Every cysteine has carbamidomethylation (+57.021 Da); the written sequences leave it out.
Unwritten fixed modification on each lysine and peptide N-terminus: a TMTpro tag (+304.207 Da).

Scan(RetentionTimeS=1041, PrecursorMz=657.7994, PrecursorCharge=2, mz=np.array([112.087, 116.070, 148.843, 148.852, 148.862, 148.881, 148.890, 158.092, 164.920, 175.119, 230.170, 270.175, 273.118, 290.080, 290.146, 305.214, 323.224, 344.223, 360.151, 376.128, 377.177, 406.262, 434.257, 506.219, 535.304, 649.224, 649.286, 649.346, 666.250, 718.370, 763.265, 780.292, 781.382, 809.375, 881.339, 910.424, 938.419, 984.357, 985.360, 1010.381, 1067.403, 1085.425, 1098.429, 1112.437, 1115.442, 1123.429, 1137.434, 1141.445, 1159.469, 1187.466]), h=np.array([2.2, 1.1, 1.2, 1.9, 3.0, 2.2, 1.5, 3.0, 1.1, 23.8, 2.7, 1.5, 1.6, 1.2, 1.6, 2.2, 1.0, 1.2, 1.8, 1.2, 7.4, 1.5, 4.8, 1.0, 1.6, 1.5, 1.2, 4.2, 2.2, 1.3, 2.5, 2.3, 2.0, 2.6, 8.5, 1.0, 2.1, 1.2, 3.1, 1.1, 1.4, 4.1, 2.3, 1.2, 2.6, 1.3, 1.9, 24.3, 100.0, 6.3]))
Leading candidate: ETNCESDR, 99%
Modifications: only the fixed ones; Formula: C44[13C]7H84N14[15N]2O22S; Mass error: +0.0 ppm; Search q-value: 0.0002; From protein: E3 ubiquitin-protein ligase HUWE1 (Huwe1, Q7TMY8); Taxon: Mus musculus; Precursor neutral mass: 1313.584 Da; Order not fixed by the main ion series: none
Ion assignments: 112.09 = imm R-17, 158.09 = y1-17, 175.12 = y1, 273.12 = y2-17, 290.15 = y2, 305.21 = whole tag, 360.15 = y3-17, 376.13 = internal TNC, 377.18 = y3, 406.26 = a1, 434.26 = b1, 506.22 = y4, 535.30 = b2, 649.22 = y5-17, 649.29 = p-17^2, 649.35 = b3, 666.25 = y5, 763.27 = y6-17, 780.29 = y6, 781.38 = a4, 809.38 = b4, 881.34 = y7, 910.42 = a5, 938.42 = b5

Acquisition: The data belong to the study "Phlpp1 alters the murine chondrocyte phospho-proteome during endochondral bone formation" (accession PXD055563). The sample derives from Mus musculus. Proteins were proteolysed with trypsin. The peptides were measured on Orbitrap Fusion Lumos.